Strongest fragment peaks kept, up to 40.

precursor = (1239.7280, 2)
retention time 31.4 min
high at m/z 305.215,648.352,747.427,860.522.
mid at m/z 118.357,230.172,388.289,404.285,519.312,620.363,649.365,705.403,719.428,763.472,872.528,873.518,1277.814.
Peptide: [TMTpro]-VDEVPDGAVK[TMTpro]PPTNK[TMTpro], probability 0.90
Modified residues: a TMTpro tag on the N-terminus, a TMTpro tag on K10 and a TMTpro tag on K15
Theoretical neutral mass: 2477.4311 Da
Cleavages seen: 6 of 14
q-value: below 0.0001
From protein: PC4 and SFRS1-interacting protein (Psip1, Q99JF8)
Protein positions: 25-39
Taxon: Mus musculus
Neutral mass: 2477.441 Da
Fragment matches: 305.22 intact tag, 404.29 b1+, 519.31 b2+, 620.36 a3+, 648.35 b3+, 719.43 a4+, 747.43 b4+, 763.47 y4+, 860.52 y5+

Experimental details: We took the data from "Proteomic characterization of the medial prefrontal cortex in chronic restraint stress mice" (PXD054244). Sample: Mus musculus. Sample conditions: material: medial prefrontal cortex. Proteolysis was carried out with trypsin. Spectra from Orbitrap Fusion Lumos.